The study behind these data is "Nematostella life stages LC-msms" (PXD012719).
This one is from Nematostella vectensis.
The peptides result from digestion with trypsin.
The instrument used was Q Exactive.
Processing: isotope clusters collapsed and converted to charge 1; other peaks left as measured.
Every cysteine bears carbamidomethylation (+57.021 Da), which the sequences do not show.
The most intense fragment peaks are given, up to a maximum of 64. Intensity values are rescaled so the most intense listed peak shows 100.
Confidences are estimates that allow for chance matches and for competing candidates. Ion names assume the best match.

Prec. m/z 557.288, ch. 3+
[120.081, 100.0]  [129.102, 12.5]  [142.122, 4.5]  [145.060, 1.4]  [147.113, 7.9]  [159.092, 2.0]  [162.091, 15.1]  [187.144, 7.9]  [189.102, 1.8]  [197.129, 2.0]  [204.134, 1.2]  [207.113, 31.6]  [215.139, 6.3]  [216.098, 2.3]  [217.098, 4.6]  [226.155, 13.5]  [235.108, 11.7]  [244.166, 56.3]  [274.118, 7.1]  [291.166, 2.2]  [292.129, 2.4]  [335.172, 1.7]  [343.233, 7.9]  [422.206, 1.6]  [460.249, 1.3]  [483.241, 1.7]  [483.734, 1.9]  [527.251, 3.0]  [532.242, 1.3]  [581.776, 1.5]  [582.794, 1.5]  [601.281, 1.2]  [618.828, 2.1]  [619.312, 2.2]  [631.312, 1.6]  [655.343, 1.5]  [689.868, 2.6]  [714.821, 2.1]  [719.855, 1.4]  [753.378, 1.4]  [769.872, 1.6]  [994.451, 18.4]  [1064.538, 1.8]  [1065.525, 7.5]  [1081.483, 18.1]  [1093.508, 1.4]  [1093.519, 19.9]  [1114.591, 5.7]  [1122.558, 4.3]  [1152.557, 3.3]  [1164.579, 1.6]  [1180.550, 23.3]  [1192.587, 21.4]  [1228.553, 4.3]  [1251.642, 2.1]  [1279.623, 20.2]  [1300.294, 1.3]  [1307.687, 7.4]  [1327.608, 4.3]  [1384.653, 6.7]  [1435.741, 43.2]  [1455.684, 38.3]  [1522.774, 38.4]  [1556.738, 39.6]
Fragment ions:
147.113,y1 +K
244.166,y2 +P
343.233,y3 +V
618.828,y11++
1307.687,y12 +A
689.868,y13++ +A
460.249,y13+++
1435.741,y14 +G
1522.774,y15 +S
235.108,b2 +FS
292.129,b3 +G
1228.553,b12
129.102,y1-H2O
226.155,y2-H2O
217.098,b2-H2O
274.118,b3-H2O
207.113,a2
145.060,int(SG)
197.129,int(VP)
216.098,int(SGA)
120.081,imm. F
Match: FSGAAGDRMPTHVVPK
Confidence: 99%
Modifications: none
Calculated monoisotopic mass: 1668.8406 Da
Intensity explained: 54%
Taxon: Nematostella vectensis
Stretches of unproven order: G6-H12